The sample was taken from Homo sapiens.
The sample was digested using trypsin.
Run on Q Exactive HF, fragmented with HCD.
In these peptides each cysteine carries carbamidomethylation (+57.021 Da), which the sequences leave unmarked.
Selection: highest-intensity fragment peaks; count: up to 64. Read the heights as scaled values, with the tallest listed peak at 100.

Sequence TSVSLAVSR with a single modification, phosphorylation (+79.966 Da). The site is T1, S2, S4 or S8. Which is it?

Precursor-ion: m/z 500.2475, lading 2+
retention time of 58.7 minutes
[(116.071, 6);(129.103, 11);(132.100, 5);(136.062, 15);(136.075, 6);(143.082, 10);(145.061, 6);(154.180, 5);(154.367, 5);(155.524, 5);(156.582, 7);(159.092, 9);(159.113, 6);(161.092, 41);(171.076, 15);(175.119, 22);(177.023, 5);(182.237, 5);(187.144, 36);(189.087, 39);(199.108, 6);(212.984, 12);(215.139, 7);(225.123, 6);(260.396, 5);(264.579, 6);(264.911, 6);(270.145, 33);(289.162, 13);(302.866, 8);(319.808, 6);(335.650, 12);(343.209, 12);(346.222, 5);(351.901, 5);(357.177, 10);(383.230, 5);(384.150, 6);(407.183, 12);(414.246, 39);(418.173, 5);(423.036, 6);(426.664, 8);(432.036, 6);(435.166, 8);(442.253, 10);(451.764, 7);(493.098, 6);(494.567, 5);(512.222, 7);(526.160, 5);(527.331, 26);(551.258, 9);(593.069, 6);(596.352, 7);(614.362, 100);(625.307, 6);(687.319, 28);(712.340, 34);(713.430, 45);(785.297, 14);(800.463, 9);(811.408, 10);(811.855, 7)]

S8 is the site: TSVSLAVS(ph)R. Modification at S8 explains y4 at 512.222 and y5 at 625.307; modification at S4 does not. Looking at b2 at 189.087, y6 at 712.340 and y7 at 811.408, the match is with S8, not with S2. S8 accounts for b2 at 189.087, y6 at 712.340 and y7 at 811.408, which T1 cannot do.

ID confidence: very strong, 99%
Assignments: 161.092 [a2], 171.076 [b2-H2O], 175.119 [y1], 189.087 [b2], 270.145 [b3-H2O], 343.209 [y3-H3PO4], 357.177 [b4-H2O], 414.246 [y4-H3PO4], 512.222 [y4], 527.331 [y5-H3PO4], 614.362 [y6-H3PO4], 625.307 [y5], 712.340 [y6], 713.430 [y7-H3PO4], 800.463 [y8-H3PO4], 811.408 [y7]